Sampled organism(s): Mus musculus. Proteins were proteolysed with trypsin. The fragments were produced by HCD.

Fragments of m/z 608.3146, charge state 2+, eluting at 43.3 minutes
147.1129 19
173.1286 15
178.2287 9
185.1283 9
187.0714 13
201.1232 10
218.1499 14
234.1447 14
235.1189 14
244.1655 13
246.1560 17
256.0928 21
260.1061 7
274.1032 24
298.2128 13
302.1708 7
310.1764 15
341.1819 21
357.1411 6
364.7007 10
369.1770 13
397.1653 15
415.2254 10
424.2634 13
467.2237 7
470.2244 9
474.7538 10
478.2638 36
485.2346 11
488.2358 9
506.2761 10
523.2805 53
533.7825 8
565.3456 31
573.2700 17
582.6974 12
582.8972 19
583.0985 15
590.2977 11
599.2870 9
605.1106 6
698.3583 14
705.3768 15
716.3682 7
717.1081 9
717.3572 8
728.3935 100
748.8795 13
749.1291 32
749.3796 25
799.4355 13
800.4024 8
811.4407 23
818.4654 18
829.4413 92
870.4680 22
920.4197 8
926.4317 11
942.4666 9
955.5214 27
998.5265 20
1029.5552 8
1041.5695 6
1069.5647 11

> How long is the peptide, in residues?
Number of residues: 12.

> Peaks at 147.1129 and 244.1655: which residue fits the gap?
The residue mass of proline (P) is 97.0528, which matches the gap of 97.0526.

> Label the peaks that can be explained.
147.1129 = y(1) +K, 244.1655 = y(2) +P, 728.3935 = y(7), 364.7007 = y(7)++, 829.4413 = y(8) +T, 415.2254 = y(8)++, 1029.5552 = y(10) +SI, 187.0714 = b(2) +AD, 274.1032 = b(3) +S, 488.2358 = b(5) +IT, 506.2761 = y(10)-H2O++, 256.0928 = b(3)-H2O, 369.1770 = b(4)-H2O, 470.2244 = b(5)-H2O, 302.1708 = internal SIT, 485.2346 = internal PTQSA

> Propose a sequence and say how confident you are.
1) ADSITPTQSAPK - 99%
Looks chimeric with: MQHLEQTLSK, 2+, precursor 607.81. Ions: 234.1447 = y(2), 260.1061 = b(2), 397.1653 = b(3), 705.3768 = y(6), 818.4654 = y(7), 955.5214 = y(8)